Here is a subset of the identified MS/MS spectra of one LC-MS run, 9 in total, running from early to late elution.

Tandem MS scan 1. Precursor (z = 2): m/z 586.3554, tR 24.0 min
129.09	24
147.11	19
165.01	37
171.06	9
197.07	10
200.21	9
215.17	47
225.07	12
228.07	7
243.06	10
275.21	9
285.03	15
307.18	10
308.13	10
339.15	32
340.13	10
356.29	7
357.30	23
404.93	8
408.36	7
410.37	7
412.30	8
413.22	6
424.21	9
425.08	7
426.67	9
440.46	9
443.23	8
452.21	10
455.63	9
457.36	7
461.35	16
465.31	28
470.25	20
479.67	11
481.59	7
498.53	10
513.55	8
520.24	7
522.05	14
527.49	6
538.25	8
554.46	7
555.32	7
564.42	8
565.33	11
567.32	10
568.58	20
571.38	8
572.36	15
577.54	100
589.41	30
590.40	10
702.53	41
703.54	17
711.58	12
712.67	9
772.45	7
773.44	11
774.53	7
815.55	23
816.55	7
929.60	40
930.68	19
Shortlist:
1. ELNLIQSVKK (99%)
Molecular formula: C52H94N14O16 | Theoretical neutral mass: 1170.6972 Da | Precursor error: -0.8 ppm | Share of listed intensity explained: 64% | Taxon: Ruminiclostridium cellulolyticum | Observed mass: 1170.696 Da | Order not shown by the fragments: S7-V8
Fragment annotation: 147.11 [y1+]; 275.21 [y2+]; 461.35 [y4+]; 589.41 [y5+]; 702.53 [y6+]; 815.55 [y7+]; 408.36 [y7++]; 929.60 [y8+]; 465.31 [y8++]; 522.05 [y9++]; 243.06 [b2+]; 470.25 [b4+]; 711.58 [b6+]; 129.09 [y1-H2O+]; 356.29 [y3-H2O+]; 571.38 [y5-H2O+]; 572.36 [y5-NH3+]; 225.07 [b2-H2O+]; 339.15 [b3-H2O+]; 452.21 [b4-H2O+]; 565.33 [b5-H2O+]; 215.17 [a2+]; 555.32 [a5+]; 357.30 [b3+ or y3-NH3+]; 577.54 [precursor-H2O++]; 590.40 [y5+ isotope]; 703.54 [y6+ isotope]; 816.55 [y7+ isotope]; 930.68 [y8+ isotope]

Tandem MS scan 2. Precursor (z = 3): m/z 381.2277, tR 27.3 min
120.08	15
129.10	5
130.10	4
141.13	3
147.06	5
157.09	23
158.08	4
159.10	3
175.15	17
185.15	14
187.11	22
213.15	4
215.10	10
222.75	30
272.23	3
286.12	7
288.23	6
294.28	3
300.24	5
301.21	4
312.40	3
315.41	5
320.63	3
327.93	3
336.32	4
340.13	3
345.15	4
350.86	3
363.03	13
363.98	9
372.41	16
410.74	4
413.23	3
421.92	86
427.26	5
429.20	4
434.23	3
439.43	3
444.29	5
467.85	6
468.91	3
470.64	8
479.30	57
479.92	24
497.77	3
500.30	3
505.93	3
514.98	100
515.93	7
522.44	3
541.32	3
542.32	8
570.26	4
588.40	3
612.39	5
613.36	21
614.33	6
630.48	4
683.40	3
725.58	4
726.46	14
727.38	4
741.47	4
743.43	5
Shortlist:
1. LADVLADRIR (99%)
Molecular formula: C49H88N16O15 | Theoretical neutral mass: 1140.6615 Da | Precursor error: -0.2 ppm | Share of listed intensity explained: 62% | Taxon: Ruminiclostridium cellulolyticum | Observed mass: 1140.661 Da | Order not shown by the fragments: A6-D7
Fragment annotation: 175.15 [y1+]; 288.23 [y2+]; 444.29 [y3+]; 222.75 [y3++]; 630.48 [y5+]; 743.43 [y6+]; 372.41 [y6++]; 421.92 [y7++]; 479.30 [y8++]; 514.98 [y9++]; 185.15 [b2+]; 300.24 [b3+]; 613.36 [y5-NH3+]; 726.46 [y6-NH3+]; 272.23 [a3+]; 157.09 [a2+ or y1-H2O+]; 614.33 [y5-NH3+ isotope]; 727.38 [y6-NH3+ isotope]

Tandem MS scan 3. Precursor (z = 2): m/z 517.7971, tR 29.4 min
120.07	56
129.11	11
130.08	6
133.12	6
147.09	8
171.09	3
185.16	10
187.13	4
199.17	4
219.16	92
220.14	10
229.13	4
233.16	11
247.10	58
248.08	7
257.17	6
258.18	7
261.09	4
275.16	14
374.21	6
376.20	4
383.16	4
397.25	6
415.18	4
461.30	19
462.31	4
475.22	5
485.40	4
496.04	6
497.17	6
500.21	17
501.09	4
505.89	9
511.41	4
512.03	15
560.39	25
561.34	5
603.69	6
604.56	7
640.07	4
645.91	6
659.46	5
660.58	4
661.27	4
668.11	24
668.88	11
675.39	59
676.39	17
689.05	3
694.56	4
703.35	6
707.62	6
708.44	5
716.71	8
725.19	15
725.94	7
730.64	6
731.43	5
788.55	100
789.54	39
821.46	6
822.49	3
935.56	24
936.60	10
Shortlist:
1. VFIDVSVQK (99%)
Molecular formula: C48H79N11O14 | Theoretical neutral mass: 1033.5808 Da | Precursor error: -1.1 ppm | Share of listed intensity explained: 66% | Taxon: Ruminiclostridium cellulolyticum | Observed mass: 1033.580 Da | Order not shown by the fragments: none
Fragment annotation: 147.09 [y1+]; 275.16 [y2+]; 374.21 [y3+]; 461.30 [y4+]; 560.39 [y5+]; 675.39 [y6+]; 788.55 [y7+]; 935.56 [y8+]; 247.10 [b2+]; 475.22 [b4+]; 129.11 [y1-H2O+]; 257.17 [y2-H2O+]; 258.18 [y2-NH3+]; 229.13 [b2-H2O+]; 219.16 [a2+]; 120.07 [immonium F]; 462.31 [y4+ isotope]; 561.34 [y5+ isotope]; 676.39 [y6+ isotope]; 789.54 [y7+ isotope]; 936.60 [y8+ isotope]

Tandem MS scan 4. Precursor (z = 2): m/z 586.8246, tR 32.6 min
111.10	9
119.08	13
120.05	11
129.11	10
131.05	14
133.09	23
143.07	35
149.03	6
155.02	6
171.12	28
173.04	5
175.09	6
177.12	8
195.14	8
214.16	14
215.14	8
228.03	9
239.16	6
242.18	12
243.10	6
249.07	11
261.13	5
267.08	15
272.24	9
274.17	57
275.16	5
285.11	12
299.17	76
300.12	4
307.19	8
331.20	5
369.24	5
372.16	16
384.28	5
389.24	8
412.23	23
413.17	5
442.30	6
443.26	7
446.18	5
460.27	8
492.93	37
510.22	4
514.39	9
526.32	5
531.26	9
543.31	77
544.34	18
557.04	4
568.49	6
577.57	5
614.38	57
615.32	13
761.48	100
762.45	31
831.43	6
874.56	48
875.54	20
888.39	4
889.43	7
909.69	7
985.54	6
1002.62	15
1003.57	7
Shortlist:
1. AVQLFAPGDVR (99%)
Molecular formula: C53H85N15O15 | Theoretical neutral mass: 1171.6350 Da | Precursor error: -0.3 ppm | Share of listed intensity explained: 70% | Taxon: Ruminiclostridium cellulolyticum | Observed mass: 1171.635 Da | Order not shown by the fragments: A1-V2
Fragment annotation: 175.09 [y1+]; 274.17 [y2+]; 389.24 [y3+]; 446.18 [y4+]; 543.31 [y5+]; 272.24 [y5++]; 614.38 [y6+]; 761.48 [y7+]; 874.56 [y8+]; 1002.62 [y9+]; 171.12 [b2+]; 299.17 [b3+]; 412.23 [b4+]; 372.16 [y3-NH3+]; 526.32 [y5-NH3+]; 985.54 [y9-NH3+]; 492.93 [y9-H2O++]; 143.07 [a2+]; 384.28 [a4+]; 120.05 [immonium F]; 413.17 [b4+ isotope]; 544.34 [y5+ isotope]; 615.32 [y6+ isotope]; 762.45 [y7+ isotope]; 875.54 [y8+ isotope]; 1003.57 [y9+ isotope]

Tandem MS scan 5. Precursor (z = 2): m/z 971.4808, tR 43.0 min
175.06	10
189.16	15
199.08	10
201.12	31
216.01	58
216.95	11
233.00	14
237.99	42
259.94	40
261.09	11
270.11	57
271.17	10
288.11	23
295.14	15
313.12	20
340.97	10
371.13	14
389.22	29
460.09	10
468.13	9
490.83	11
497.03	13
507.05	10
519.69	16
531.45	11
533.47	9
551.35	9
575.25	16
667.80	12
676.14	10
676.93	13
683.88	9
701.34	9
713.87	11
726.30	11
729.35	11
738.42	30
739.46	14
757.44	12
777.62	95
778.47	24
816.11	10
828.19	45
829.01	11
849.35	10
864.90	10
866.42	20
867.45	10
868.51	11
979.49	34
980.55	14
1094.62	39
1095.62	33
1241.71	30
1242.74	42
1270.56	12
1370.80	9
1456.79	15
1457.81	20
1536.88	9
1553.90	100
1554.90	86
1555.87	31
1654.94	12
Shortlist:
1. STVTPSQFDLQSTEFVR (99%)
Molecular formula: C85H132N22O30 | Theoretical neutral mass: 1940.9480 Da | Precursor error: -0.5 ppm | Share of listed intensity explained: 56% | Taxon: Ruminiclostridium cellulolyticum | Observed mass: 1940.947 Da | Order not shown by the fragments: S1-T2, S6-Q7, S12-V16
Fragment annotation: 175.06 [y1+]; 738.42 [y6+]; 866.42 [y7+]; 979.49 [y8+]; 1094.62 [y9+]; 1241.71 [y10+]; 1456.79 [y12+]; 1553.90 [y13+]; 777.62 [y13++]; 1654.94 [y14+]; 828.19 [y14++]; 189.16 [b2+]; 288.11 [b3+]; 389.22 [b4+]; 701.34 [b7+]; 849.35 [y7-NH3+]; 270.11 [b3-H2O+]; 371.13 [b4-H2O+]; 468.13 [b5-H2O+]; 259.94 [a3+]; 739.46 [y6+ isotope]; 867.45 [y7+ isotope]; 980.55 [y8+ isotope]; 1095.62 [y9+ isotope]; 1554.90 [y13+ isotope]

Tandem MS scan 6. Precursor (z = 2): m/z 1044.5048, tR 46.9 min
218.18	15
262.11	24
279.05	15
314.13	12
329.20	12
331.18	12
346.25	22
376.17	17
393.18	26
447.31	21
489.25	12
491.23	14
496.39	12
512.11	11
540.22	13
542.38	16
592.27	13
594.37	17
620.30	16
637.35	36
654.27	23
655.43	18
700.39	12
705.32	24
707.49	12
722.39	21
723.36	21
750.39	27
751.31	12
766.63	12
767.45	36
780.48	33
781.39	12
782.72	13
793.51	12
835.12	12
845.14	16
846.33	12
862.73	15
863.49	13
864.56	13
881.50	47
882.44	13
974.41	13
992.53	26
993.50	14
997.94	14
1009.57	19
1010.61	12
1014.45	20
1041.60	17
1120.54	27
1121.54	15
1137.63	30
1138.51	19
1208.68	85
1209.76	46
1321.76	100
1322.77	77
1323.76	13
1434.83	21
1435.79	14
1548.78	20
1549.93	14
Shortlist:
1. YDNFNILAQQTGEFTQAK (99%)
Molecular formula: C93H138N24O31 | Theoretical neutral mass: 2086.9960 Da | Precursor error: -0.4 ppm | Share of listed intensity explained: 65% | Taxon: Ruminiclostridium cellulolyticum | Observed mass: 2086.995 Da | Order not shown by the fragments: Y1-D2, G12-E13, A17-K18
Fragment annotation: 218.18 [y2+]; 346.25 [y3+]; 447.31 [y4+]; 594.37 [y5+]; 780.48 [y7+]; 881.50 [y8+]; 1009.57 [y9+]; 1137.63 [y10+]; 1208.68 [y11+]; 1321.76 [y12+]; 1434.83 [y13+]; 1548.78 [y14+]; 279.05 [b2+]; 393.18 [b3+]; 540.22 [b4+]; 654.27 [b5+]; 767.45 [b6+]; 329.20 [y3-NH3+]; 992.53 [y9-NH3+]; 376.17 [b3-NH3+]; 637.35 [b5-NH3+]; 750.39 [b6-NH3+]; 751.31 [b6-NH3+ isotope]; 781.39 [y7+ isotope]; 882.44 [y8+ isotope]; 993.50 [y9-NH3+ isotope]; 1010.61 [y9+ isotope]; 1138.51 [y10+ isotope]; 1209.76 [y11+ isotope]; 1322.77 [y12+ isotope]; 1435.79 [y13+ isotope]; 1549.93 [y14+ isotope]

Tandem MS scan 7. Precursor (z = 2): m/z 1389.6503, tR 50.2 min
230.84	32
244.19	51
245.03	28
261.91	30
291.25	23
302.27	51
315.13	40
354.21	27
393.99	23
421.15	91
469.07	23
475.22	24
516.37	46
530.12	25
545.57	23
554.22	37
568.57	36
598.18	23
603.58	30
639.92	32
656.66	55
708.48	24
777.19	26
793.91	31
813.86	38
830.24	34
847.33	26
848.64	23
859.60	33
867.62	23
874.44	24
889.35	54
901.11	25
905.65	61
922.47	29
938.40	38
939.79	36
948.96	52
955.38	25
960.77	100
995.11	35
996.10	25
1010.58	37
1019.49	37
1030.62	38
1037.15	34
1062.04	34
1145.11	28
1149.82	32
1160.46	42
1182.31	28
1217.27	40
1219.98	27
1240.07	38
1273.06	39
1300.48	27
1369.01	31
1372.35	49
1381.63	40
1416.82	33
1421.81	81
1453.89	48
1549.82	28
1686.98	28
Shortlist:
1. DDAFVNNAMDTYTSTLNFTDKVAPK (90%)
Molecular formula: C121H184N30O43S | Theoretical neutral mass: 2777.2854 Da | Precursor error: +0.2 ppm | Share of listed intensity explained: 17% | Taxon: Ruminiclostridium cellulolyticum | Observed mass: 2777.286 Da | Order not shown by the fragments: D1-A3, F4-A8, D10-Y12, T13-L16, F18-V22, P24-K25
Fragment annotation: 244.19 [y2+]; 315.13 [y3+]; 905.65 [y8+]; 1019.49 [y9+]; 1421.81 [y13+]; 901.11 [y16++]; 302.27 [b3+]; 847.33 [b8+]; 530.12 [b5-H2O+]

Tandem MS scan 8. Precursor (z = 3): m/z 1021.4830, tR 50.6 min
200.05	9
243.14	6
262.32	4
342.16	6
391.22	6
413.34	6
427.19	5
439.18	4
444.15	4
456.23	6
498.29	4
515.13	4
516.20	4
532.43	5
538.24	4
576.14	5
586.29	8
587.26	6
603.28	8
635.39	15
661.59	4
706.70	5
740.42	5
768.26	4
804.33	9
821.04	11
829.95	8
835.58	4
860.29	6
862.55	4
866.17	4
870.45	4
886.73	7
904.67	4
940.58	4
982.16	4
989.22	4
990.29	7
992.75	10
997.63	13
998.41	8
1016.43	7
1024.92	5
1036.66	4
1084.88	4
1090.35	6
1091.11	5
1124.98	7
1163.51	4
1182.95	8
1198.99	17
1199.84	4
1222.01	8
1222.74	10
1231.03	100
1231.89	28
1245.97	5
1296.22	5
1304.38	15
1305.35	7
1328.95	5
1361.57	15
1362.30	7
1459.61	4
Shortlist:
1. AAAQNFPDAEYIDVVNEAM(ox)PGHAPFPFK (90%)
Molecular formula: C140H200N34O42S | Theoretical neutral mass: 3061.4280 Da | Precursor error: -0.3 ppm | Share of listed intensity explained: 42% | Taxon: Ruminiclostridium cellulolyticum | Observed mass: 3061.427 Da | Order not shown by the fragments: A1-Q4, P7-M19, P20-A23, P26-K28
Fragment annotation: 391.22 [y3+]; 538.24 [y4+]; 635.39 [y5+]; 997.63 [y9+]; 1231.03 [y22++]; 821.04 [y22+++]; 1304.38 [y23++]; 1361.57 [y24++]; 342.16 [b4+]; 456.23 [b5+]; 603.28 [b6+]; 439.18 [b5-NH3+]; 586.29 [b6-NH3+]; 1222.01 [y22-NH3++ or y22-H2O++]

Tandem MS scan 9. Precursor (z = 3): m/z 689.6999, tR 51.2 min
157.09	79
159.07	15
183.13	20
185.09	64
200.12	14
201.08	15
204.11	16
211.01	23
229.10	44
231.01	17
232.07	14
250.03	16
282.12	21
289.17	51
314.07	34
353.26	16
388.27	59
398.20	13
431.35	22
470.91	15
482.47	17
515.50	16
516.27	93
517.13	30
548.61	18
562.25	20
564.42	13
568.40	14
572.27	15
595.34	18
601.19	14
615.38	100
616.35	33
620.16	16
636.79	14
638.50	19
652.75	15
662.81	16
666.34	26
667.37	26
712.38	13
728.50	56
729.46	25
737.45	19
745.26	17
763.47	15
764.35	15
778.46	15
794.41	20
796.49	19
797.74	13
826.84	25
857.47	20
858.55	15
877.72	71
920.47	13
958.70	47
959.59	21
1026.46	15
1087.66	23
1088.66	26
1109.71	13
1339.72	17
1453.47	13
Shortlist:
1. ALEPLAAAGWETELVQVGGR (99%)
Molecular formula: C92H147N25O29 | Theoretical neutral mass: 2066.0797 Da | Precursor error: -0.9 ppm | Share of listed intensity explained: 58% | Taxon: Nitratidesulfovibrio vulgaris | Observed mass: 2066.078 Da | Order not shown by the fragments: A1-L2, P4-A6, G18-R20
Fragment annotation: 289.17 [y3+]; 388.27 [y4+]; 516.27 [y5+]; 615.38 [y6+]; 728.50 [y7+]; 857.47 [y8+]; 958.70 [y9+]; 1087.66 [y10+]; 877.72 [y17++]; 185.09 [b2+]; 314.07 [b3+]; 595.34 [b6+]; 666.34 [b7+]; 737.45 [b8+]; 794.41 [b9+]; 1109.71 [b11+]; 1339.72 [b13+]; 763.47 [y15-H2O++]; 157.09 [y1-H2O+ or a2+]; 159.07 [immonium W]; 517.13 [y5+ isotope]; 616.35 [y6+ isotope]; 729.46 [y7+ isotope]; 858.55 [y8+ isotope]; 959.59 [y9+ isotope]

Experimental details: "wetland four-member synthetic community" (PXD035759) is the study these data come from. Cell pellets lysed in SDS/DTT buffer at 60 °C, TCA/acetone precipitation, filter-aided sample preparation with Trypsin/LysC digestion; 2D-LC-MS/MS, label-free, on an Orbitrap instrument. Conditions of this sample: organism: Ruminiclostridium cellulolyticum + Desulfovibrio vulgaris + Methanospirillum hungatei + Methanosaeta concilii; strain: H10 + Hildenborough + JF-1 + GP6; material: cells (quad-culture cell pellet); medium: modified VM medium with 10 g/L cellulose. The digest was prepared with trypsin. The measurements used LTQ Orbitrap Elite as the mass spectrometer and HCD for fragmentation. Fragment masses are of low resolution, good to about 0.5 m/z.